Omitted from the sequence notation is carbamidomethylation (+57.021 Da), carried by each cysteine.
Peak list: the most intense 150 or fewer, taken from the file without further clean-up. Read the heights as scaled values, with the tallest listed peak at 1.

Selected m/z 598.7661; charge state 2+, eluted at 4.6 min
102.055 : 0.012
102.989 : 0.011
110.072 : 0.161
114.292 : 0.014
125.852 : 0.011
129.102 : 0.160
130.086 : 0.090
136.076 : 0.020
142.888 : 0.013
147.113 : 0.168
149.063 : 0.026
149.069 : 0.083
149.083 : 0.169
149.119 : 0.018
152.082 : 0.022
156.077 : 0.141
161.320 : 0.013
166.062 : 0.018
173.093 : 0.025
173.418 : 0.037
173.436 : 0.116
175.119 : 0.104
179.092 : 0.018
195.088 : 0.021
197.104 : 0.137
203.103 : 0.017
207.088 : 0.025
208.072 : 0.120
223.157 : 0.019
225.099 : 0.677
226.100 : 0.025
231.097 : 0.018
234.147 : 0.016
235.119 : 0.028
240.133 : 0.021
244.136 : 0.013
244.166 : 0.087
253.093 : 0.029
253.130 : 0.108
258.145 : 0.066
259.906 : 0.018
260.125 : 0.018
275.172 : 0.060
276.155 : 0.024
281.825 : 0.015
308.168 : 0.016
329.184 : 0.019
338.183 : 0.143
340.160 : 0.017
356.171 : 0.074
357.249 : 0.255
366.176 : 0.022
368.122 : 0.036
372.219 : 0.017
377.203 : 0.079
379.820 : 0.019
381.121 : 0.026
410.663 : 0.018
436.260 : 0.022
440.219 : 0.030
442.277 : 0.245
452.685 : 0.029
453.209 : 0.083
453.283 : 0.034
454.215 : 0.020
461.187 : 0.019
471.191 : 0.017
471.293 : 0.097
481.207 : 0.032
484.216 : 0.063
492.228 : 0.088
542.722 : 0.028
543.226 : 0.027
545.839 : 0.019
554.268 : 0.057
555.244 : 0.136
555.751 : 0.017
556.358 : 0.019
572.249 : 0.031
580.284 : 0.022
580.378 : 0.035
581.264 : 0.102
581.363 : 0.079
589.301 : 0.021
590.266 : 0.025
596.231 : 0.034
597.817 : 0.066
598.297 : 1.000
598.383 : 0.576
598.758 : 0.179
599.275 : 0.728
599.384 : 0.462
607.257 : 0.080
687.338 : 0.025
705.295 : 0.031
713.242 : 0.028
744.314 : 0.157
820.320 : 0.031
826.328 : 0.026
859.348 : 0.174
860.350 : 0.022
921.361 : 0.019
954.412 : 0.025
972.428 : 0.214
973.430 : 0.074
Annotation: 147.113 y1, 276.155 y2, 377.203 y3, 492.228 y4, 607.257 y5, 744.314 y6, 859.348 y7, 972.428 y8, 555.244 y9(2+), 225.099 b2, 338.183 b3, 453.209 b4, 590.266 b5, 705.295 b6, 820.320 b7, 410.663 b7(2+), 921.361 b8, 461.187 b8(2+), 129.102 y1-H2O, 130.086 y1-NH3, 258.145 y2-H2O, 954.412 y8-H2O, 207.088 b2-H2O, 572.249 b5-H2O, 197.104 a2, 598.758 precursor(2+), 203.103 int. TE-CO, 231.097 int. TE, 253.093 int. DH, 366.176 int. HLD, 368.122 int. DHD, 481.207 int. LDHD, 102.055 immonium E, 110.072 immonium H, 226.100 b2+i, 454.215 b4+i, 860.350 y7+i, 973.430 y8+i
Candidate: SHLDHDDTEK
Confidence in the match: 0.99
Elemental formula: C48H73N15O21
Monoisotopic mass: 1195.5105 Da
Mass error: +5.9 ppm
Matched intensity: 37%
Backbone bonds with an ion: 9 of 9
From protein: Protein EXPORTIN 1A (XPO1, Q9SMV6)
Position in protein: 468-477
Order taken from the database: none

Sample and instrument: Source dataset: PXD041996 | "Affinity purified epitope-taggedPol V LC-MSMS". The material is from Arabidopsis thaliana. Recorded for this sample: strain: T87 cell line; material: cultured cells; genotype: stably expressing 3xFLAG-10xHis-NRPE1 and GFP; extract: anti-FLAG affinity purified Pol V complex; medium: JPL3 medium. Digestion: trypsin. The mass spectrometer used was Q Exactive, with HCD as the fragmentation method.